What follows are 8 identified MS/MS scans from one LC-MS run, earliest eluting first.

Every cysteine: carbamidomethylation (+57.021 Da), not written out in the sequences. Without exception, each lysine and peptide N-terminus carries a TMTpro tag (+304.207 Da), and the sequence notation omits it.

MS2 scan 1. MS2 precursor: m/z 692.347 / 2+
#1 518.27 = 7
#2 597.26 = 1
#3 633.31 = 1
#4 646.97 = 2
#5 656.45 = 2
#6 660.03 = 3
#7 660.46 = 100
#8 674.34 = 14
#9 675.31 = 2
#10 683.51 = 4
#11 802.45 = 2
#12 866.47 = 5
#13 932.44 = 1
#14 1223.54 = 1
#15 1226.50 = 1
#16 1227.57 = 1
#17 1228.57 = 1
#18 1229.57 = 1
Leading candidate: M(ox)VAEDASGQR
Est. probability: 90%
Marked peaks: 518.27 is y5, 683.51 is precursor-H2O²⁺, 866.47 is b5

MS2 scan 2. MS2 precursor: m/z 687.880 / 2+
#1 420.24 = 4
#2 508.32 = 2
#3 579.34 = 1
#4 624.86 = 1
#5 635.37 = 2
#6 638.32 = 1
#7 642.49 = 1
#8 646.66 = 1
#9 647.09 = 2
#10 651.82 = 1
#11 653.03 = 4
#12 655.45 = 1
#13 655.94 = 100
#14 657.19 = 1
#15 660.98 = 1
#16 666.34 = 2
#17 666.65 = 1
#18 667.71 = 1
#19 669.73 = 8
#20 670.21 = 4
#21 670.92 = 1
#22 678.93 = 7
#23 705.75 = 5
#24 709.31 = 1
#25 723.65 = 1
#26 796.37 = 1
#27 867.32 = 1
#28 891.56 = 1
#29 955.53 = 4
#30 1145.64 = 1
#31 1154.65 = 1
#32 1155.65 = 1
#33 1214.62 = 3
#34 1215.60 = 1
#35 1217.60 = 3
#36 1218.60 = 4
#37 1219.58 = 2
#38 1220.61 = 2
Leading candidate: DAM(ox)ASAGK
Est. probability: 90%
Marked peaks: 420.24 is b1, 678.93 is precursor-H2O²⁺, 796.37 is b5, 955.53 is y7

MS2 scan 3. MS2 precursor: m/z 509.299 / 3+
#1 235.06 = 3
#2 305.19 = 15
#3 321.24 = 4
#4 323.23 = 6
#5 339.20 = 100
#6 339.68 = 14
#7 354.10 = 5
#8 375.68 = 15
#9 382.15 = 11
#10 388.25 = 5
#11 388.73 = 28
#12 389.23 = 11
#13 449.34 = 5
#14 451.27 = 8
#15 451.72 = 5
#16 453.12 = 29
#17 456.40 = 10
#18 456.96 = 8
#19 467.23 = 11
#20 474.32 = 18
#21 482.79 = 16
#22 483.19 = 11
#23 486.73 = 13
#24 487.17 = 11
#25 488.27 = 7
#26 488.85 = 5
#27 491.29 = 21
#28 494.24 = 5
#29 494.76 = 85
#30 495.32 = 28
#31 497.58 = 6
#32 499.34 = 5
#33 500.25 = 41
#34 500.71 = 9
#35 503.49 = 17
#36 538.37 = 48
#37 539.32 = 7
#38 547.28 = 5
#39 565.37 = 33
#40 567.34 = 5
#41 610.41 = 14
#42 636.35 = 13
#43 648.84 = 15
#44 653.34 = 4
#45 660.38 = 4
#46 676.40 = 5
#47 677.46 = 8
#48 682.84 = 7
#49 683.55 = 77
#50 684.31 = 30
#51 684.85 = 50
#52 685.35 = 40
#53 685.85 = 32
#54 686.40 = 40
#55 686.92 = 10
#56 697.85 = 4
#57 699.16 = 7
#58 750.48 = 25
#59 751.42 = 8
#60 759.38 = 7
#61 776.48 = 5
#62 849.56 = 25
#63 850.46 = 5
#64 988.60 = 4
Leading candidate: RTDVPDSK
Est. probability: 99%
Marked peaks: 339.20 is b3²⁺, 375.68 is y4²⁺, 388.73 is b4²⁺, 451.27 is y1, 482.79 is y6²⁺, 494.76 is b6²⁺, 503.49 is precursor-H2O³⁺, 538.37 is y2, 539.32 is y2+i, 636.35 is y3-NH3, 653.34 is y3, 660.38 is b3-NH3, 677.46 is b3, 750.48 is y4, 751.42 is y4+i, 776.48 is b4, 849.56 is y5, 850.46 is y5+i, 988.60 is b6

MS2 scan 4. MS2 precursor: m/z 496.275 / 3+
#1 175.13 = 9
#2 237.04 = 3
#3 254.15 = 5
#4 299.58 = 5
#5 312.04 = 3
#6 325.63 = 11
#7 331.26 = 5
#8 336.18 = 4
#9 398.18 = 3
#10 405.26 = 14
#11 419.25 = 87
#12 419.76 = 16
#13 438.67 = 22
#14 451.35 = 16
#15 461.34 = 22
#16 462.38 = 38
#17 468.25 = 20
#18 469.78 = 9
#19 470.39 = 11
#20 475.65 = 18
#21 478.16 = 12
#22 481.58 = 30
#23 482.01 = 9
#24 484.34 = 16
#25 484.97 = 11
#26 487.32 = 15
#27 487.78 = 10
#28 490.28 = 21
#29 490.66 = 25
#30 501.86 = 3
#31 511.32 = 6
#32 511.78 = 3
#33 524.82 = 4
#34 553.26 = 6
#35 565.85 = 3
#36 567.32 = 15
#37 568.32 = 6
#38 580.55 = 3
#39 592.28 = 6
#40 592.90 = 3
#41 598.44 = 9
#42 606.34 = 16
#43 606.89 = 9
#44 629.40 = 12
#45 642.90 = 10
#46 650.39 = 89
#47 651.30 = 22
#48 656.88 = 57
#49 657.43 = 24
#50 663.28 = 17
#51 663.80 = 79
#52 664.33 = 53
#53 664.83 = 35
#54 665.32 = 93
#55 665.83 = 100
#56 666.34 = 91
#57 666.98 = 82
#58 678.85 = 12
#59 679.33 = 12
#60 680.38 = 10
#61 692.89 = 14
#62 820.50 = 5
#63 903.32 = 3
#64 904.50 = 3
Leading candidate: YVNRPGGYTR
Est. probability: 99%
Marked peaks: 175.13 is y1, 325.63 is y6²⁺, 419.25 is b4²⁺, 468.25 is b1, 478.16 is y4-H2O, 487.32 is b6-H2O²⁺, 490.66 is precursor-H2O³⁺, 524.82 is b7²⁺, 553.26 is y5, 567.32 is b2, 568.32 is b2+i, 606.34 is b8²⁺, 650.39 is y6, 651.30 is y6+i, 656.88 is b9²⁺, 663.28 is b3-H2O, 664.33 is b3-NH3, 820.50 is b4-NH3

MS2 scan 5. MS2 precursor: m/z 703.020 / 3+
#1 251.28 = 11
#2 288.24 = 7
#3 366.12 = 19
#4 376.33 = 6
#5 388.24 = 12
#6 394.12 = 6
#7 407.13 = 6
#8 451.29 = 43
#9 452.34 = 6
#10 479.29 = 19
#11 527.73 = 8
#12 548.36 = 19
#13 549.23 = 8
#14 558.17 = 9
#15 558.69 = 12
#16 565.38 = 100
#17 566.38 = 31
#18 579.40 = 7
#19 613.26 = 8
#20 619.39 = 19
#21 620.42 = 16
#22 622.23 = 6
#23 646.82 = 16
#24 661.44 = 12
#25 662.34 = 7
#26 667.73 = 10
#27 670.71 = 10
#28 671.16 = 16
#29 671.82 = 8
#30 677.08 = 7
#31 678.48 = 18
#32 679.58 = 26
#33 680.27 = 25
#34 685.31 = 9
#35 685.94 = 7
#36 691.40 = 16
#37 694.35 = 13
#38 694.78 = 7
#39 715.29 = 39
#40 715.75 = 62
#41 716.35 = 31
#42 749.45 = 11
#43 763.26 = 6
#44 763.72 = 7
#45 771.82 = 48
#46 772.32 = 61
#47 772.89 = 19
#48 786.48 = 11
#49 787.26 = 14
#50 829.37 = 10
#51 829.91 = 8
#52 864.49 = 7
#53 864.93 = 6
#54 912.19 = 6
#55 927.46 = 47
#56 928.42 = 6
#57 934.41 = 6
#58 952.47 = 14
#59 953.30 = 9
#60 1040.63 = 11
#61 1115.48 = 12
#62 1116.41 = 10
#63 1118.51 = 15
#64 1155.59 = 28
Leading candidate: ASDDSGDYQDALNK
Est. probability: 99%
Marked peaks: 376.33 is b1, 451.29 is y1, 452.34 is y1+i, 548.36 is y2-NH3, 549.23 is y2-NH3+i, 558.17 is b8²⁺, 565.38 is y2, 566.38 is y2+i, 613.26 is b9-H2O²⁺, 622.23 is b9²⁺, 661.44 is y3-NH3, 678.48 is y3, 680.27 is b10²⁺, 715.75 is b11²⁺, 749.45 is y4, 772.32 is b12²⁺, 829.37 is b13²⁺, 864.49 is y5, 934.41 is b7-H2O, 952.47 is b7, 953.30 is b7+i, 1115.48 is b8, 1116.41 is b8+i, 1155.59 is y7

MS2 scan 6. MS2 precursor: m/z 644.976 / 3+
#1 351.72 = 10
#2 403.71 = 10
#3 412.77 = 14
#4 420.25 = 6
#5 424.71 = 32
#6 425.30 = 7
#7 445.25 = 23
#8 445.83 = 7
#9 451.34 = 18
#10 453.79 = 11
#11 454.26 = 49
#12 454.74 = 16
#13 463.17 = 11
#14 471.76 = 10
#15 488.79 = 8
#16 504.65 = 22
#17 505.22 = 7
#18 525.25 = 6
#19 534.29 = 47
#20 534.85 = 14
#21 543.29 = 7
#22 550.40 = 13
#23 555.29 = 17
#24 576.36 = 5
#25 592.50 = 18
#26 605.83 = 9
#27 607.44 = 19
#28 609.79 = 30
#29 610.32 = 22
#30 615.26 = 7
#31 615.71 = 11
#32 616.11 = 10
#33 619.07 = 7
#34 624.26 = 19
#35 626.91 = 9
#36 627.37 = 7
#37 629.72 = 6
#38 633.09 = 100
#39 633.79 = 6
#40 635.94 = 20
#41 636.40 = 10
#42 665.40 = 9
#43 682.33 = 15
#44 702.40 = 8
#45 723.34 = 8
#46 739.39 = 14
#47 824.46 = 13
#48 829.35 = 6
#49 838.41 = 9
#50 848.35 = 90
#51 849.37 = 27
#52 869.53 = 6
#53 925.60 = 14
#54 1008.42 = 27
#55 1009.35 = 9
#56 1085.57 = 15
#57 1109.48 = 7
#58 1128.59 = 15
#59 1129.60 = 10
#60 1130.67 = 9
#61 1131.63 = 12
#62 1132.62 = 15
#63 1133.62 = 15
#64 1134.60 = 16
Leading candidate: AVTFTTCPECEGTR
Est. probability: 90%
Marked peaks: 424.71 is y7²⁺, 445.25 is y4-NH3, 504.65 is y8²⁺, 534.29 is b7-H2O²⁺, 543.29 is b7²⁺, 555.29 is y9²⁺, 576.36 is b3, 605.83 is y10²⁺, 723.34 is b4, 824.46 is b5, 829.35 is b12²⁺, 848.35 is y7, 849.37 is y7+i, 925.60 is b6, 1008.42 is y8, 1009.35 is y8+i, 1085.57 is b7, 1109.48 is y9

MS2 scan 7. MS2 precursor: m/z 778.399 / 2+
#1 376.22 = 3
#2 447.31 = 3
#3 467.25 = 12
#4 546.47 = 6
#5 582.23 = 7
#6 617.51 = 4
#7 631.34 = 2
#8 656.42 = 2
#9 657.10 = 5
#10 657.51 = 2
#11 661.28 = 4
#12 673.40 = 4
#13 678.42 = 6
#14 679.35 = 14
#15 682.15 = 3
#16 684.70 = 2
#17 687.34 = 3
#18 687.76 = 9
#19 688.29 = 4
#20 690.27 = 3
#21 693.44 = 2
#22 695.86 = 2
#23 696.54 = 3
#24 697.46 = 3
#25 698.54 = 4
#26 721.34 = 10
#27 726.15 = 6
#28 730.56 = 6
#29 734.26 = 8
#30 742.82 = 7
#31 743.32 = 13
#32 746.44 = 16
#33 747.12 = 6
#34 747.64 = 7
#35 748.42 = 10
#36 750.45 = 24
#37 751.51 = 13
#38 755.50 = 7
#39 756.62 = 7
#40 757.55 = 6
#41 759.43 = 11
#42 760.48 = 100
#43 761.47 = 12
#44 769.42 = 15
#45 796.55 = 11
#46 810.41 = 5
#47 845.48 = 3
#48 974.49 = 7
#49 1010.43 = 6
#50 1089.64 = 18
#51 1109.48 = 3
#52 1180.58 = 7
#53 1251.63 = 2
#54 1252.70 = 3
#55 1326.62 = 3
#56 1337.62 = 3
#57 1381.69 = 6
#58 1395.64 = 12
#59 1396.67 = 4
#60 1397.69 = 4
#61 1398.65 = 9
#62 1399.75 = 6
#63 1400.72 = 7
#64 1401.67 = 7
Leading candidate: AAVAEVEDYER
Est. probability: 99%
Marked peaks: 376.22 is b1, 447.31 is b2, 467.25 is y3, 582.23 is y4, 617.51 is b4, 693.44 is y5-H2O, 746.44 is b5, 769.42 is precursor-H2O²⁺, 810.41 is y6, 845.48 is b6, 974.49 is b7, 1010.43 is y8, 1089.64 is b8, 1109.48 is y9, 1180.58 is y10, 1252.70 is b9, 1381.69 is b10

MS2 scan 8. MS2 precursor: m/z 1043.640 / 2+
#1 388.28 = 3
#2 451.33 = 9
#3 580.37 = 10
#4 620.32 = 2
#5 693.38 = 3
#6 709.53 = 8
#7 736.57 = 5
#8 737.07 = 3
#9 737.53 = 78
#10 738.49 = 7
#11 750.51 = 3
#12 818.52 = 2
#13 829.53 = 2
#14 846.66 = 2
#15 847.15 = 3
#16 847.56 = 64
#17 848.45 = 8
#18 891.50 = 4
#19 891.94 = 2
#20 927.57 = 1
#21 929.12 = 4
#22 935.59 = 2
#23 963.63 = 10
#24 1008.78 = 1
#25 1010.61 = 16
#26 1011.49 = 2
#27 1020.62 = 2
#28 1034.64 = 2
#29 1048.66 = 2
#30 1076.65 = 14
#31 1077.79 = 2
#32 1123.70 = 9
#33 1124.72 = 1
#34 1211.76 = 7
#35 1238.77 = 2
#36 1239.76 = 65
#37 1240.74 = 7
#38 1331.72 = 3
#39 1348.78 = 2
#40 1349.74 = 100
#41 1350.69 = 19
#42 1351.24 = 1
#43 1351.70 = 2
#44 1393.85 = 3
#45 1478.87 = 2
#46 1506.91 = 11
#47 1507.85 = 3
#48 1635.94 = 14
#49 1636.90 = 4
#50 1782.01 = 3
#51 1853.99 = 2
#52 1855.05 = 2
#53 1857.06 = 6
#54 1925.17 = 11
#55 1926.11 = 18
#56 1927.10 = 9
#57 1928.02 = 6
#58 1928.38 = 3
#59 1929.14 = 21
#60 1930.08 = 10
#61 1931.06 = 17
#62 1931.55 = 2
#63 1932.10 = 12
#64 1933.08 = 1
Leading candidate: KPELYPGIEK
Est. probability: 99%
Marked peaks: 451.33 is y1, 580.37 is y2, 693.38 is y3, 709.53 is a1, 737.53 is b1, 738.49 is b1+i, 750.51 is y4, 818.52 is b9²⁺, 829.53 is y5-H2O, 847.56 is y5, 848.45 is y5+i, 935.59 is a3, 963.63 is b3, 1010.61 is y6, 1011.49 is y6+i, 1048.66 is a4, 1076.65 is b4, 1077.79 is b4+i, 1123.70 is y7, 1124.72 is y7+i, 1211.76 is a5, 1239.76 is b5, 1240.74 is b5+i, 1331.72 is y9-H2O, 1349.74 is y9, 1350.69 is y9+i, 1393.85 is b7, 1478.87 is a8, 1506.91 is b8, 1507.85 is b8+i, 1635.94 is b9, 1636.90 is b9+i

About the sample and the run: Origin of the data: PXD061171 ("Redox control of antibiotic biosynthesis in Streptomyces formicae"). The sample material stems from Streptomyces formicae. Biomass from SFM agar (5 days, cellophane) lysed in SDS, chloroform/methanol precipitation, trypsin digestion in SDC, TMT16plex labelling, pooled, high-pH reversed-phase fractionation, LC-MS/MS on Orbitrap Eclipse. Proteolysis: trypsin. The instrument was Orbitrap Eclipse, and the fragmentation method was CID. Fragment tolerance: 0.5 m/z.